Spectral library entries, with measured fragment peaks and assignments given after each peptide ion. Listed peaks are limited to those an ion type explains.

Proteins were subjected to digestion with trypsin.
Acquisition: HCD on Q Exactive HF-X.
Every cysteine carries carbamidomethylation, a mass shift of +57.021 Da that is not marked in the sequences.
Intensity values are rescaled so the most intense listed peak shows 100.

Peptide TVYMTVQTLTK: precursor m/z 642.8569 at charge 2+
101.073 = 6 = immonium Q
104.055 = 1 = immonium M
129.104 = 12 = y1-H2O
130.088 = 2 = y1-NH3
136.078 = 28 = immonium Y
147.115 = 5 = y1
173.131 = 100 = a2
183.116 = 1 = b2-H2O
187.147 = 1 = int. TL-CO
201.126 = 38 = b2
215.142 = 1 = int. TL
228.138 = 2 = int. VQ
230.116 = 1 = int. QT
230.154 = 1 = y2-H2O
233.099 = 1 = int. MT
248.164 = 5 = y2
267.120 = 16 = int. YM-CO
295.115 = 6 = int. YM
329.186 = 3 = int. TVQ
361.249 = 3 = y3
364.192 = 10 = b3
378.153 = 3 = int. YMT-H2O
396.165 = 3 = int. YMT
430.238 = 2 = int. TVQT
452.260 = 1 = y8-H2O 2+
462.299 = 8 = y4
477.219 = 2 = b4-H2O
533.791 = 3 = y9-H2O 2+
572.348 = 2 = y5-H2O
573.335 = 3 = y5-NH3
590.361 = 8 = y5
633.845 = 3 = p-H2O 2+
689.430 = 9 = y6
772.464 = 1 = y7-H2O
790.479 = 28 = y7
903.504 = 2 = y8-H2O
921.520 = 17 = y8
1066.575 = 3 = y9-H2O
1084.586 = 30 = y9
Confidence: confident, 99%

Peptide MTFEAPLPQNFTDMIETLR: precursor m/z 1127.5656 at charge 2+
120.083 = 18 = immonium F
175.121 = 7 = y1
183.152 = 8 = int. PL-CO
211.147 = 8 = int. PL
215.089 = 9 = b2-H2O
221.131 = 4 = int. TF-CO
226.122 = 7 = int. PQ
233.098 = 7 = b2
243.138 = 18 = int. IE
249.127 = 10 = int. TF
277.121 = 15 = int. FE
340.167 = 4 = int. PQN
348.160 = 27 = int. FEA
362.159 = 17 = b3-H2O
378.172 = 9 = int. TFE
380.169 = 5 = b3
389.258 = 8 = y3
449.209 = 21 = int. TFEA
481.219 = 7 = a4
491.201 = 7 = b4-H2O
509.215 = 19 = b4
518.300 = 8 = y4
562.238 = 12 = b5-H2O
580.253 = 18 = b5
631.384 = 4 = y5
677.305 = 8 = b6
724.359 = 6 = y12-NH3 2+
732.871 = 59 = y12 2+
762.424 = 15 = y6
772.382 = 5 = b7-H2O
790.393 = 10 = b7
837.942 = 20 = y14 2+
873.462 = 14 = y15 2+
877.453 = 8 = y7
978.503 = 11 = y8
1125.570 = 6 = y9
1239.621 = 12 = y10
1367.668 = 5 = y11
1464.735 = 100 = y12
1577.800 = 4 = y13
1674.877 = 66 = y14
Confidence: confident, 99%

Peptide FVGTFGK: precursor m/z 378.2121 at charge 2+
120.083 = 100 = immonium F
129.104 = 84 = y1-H2O
130.088 = 24 = y1-NH3
147.115 = 38 = y1
186.126 = 3 = y2-H2O
204.137 = 15 = y2
219.152 = 44 = a2
247.147 = 4 = b2
276.175 = 5 = a3
304.170 = 4 = b3
351.208 = 12 = y3
491.268 = 8 = y5-H2O
509.279 = 33 = y5
608.345 = 9 = y6
Confidence: confident, 99%

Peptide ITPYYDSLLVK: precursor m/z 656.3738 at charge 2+
129.104 = 11 = y1-H2O
130.088 = 10 = y1-NH3
136.078 = 8 = immonium Y
147.115 = 26 = y1
173.131 = 5 = int. SL-CO
183.116 = 4 = int. SL-H2O
187.147 = 52 = a2
201.126 = 4 = int. SL
215.142 = 32 = b2
233.132 = 70 = int. PY-CO
246.185 = 15 = y2
261.127 = 37 = int. PY
359.270 = 12 = y3
424.194 = 7 = int. PYY
429.239 = 4 = int. DSLL
472.358 = 3 = y4
539.220 = 14 = int. PYYD
549.305 = 100 = y9 2+
559.388 = 13 = y5
599.832 = 6 = y10 2+
626.251 = 4 = int. PYYDS
674.417 = 17 = y6
739.344 = 10 = int. PYYDSL
837.483 = 70 = y7
1000.548 = 43 = y8
1097.603 = 45 = y9
Confidence: confident, 99%